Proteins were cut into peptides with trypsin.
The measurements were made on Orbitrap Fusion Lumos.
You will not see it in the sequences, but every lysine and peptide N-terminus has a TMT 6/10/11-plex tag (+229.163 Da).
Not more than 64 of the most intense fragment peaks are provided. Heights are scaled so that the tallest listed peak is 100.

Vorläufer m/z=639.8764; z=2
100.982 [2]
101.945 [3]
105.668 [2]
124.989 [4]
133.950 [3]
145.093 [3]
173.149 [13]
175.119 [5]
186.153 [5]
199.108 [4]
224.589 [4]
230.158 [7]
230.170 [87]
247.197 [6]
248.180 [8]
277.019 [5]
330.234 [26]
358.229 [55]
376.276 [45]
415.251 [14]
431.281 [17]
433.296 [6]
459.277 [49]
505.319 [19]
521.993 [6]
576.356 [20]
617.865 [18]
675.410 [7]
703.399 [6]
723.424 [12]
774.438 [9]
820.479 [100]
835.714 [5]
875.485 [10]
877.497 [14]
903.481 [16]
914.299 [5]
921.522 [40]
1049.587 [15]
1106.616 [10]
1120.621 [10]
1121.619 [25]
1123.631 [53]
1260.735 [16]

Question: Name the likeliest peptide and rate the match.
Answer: QTPFAEK 0.99

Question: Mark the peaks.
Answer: internal-TP = 199.108 | intact tag = 230.170 | a1 = 330.234 | b1 = 358.229 | y1 = 376.276 | a2 = 431.281 | b2 = 459.277 | y2 = 505.319 | y3 = 576.356 | b4 = 703.399 | y4 = 723.424 | b5 = 774.438 | y5 = 820.479 | a6 = 875.485 | b6 = 903.481 | y6 = 921.522